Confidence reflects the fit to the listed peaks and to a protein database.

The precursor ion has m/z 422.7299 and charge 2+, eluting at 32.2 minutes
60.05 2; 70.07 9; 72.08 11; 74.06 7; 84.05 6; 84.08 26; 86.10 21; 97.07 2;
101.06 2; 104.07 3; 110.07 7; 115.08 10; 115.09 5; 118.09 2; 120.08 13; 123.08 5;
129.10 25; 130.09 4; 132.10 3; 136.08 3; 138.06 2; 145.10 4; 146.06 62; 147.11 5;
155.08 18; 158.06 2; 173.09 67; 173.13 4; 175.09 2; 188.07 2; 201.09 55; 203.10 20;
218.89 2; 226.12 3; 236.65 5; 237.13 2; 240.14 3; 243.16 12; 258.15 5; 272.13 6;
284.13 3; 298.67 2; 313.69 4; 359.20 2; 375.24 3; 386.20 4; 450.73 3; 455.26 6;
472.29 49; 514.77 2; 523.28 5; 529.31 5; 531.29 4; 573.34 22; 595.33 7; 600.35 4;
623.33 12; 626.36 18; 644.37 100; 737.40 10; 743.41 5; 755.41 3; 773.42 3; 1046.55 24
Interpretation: AEATPRSI (high, 99%)
Mods: none; Theoretical neutral mass: 843.4450 Da; Precursor error: +0.3 ppm; Share of listed intensity explained: 52%; Protein: 1-acylglycerol-3-phosphate O-acyltransferase PNPLA3 (PNPLA3, Q9NST1); Species: Homo sapiens
What each peak is: 60.05 Imm-S; 70.07 Imm-P; 74.06 Imm-T; 84.05 Imm-E-H2O; 86.10 Imm-L/I; 132.10 y1+; 173.09 a2+; 201.09 b2+; 236.65 y4++; 272.13 b3+; 313.69 y6-H2O++; 375.24 y3+; 455.26 y4-NH3+; 472.29 y4+; 573.34 y5+; 626.36 y6-H2O+; 644.37 y6+; 755.41 y7-H2O+; 773.42 y7+

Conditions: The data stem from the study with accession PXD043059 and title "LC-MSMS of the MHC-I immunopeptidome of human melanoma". Organism: Homo sapiens. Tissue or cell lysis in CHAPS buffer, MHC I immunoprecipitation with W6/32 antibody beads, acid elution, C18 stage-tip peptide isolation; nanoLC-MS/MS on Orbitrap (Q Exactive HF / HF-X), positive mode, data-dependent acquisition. Experimental condition: extract: MHC class I immunoprecipitated peptides. Data were acquired on peptides that had not been treated with a protease.